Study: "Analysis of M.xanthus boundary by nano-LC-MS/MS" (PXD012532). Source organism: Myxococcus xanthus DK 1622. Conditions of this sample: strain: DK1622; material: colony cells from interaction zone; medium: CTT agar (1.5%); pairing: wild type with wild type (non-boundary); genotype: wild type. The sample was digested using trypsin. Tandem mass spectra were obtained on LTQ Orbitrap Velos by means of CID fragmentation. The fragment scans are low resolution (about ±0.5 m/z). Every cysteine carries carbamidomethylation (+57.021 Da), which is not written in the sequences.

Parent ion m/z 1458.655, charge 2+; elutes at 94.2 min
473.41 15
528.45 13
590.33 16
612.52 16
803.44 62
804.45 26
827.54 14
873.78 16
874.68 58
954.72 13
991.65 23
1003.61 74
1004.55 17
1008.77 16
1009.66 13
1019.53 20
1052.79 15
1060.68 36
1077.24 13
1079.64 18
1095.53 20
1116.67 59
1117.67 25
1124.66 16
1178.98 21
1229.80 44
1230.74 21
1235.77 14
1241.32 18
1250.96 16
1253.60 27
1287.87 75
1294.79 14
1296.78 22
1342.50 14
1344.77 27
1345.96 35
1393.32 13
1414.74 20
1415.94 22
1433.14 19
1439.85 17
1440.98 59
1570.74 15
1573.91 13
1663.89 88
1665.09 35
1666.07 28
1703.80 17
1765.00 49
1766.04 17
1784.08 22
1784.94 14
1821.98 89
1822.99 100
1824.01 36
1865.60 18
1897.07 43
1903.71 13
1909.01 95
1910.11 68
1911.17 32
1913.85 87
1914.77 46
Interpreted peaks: y5 = 473.41; y9 = 803.44; y10 +A = 874.68; y11 +E = 1003.61; y12 +L = 1116.67; y13 +L = 1229.80; y14 +D = 1344.77; y17 +GFD = 1663.89; y18 +T = 1765.00; y19 +G = 1821.98; y20 +S = 1909.01; b10 = 1095.53; b12 +GT = 1253.60; b18 = 1913.85; y21-H2O 2+ = 1019.53; y28-H2O 2+ = 1393.32; a6 = 590.33; y9 isotope = 804.45; y11 isotope = 1004.55; y12 isotope = 1117.67; y13 isotope = 1230.74; y17 isotope = 1665.09; y18 isotope = 1766.04; y19 isotope = 1822.99; y20 isotope = 1910.11; b18 isotope = 1914.77
Candidates: {"ITEGCGENFSGTGFDDLLEASGADALAAK": "good"}
Modifications: only the fixed ones
Chemical formula: C123H190N32O48S
Calculated mass: 2915.3131 Da
Share of listed intensity explained: 59%
Bond coverage: 11 of 28
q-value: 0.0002
From protein: Imelysin-like domain-containing protein (MXAN_5025, Q1D2E3)
Location: 344-372
Observed mass: 2915.295 Da
Residues the ladder does not order: I1-F9, G13-D15, S21-D24, A25-K29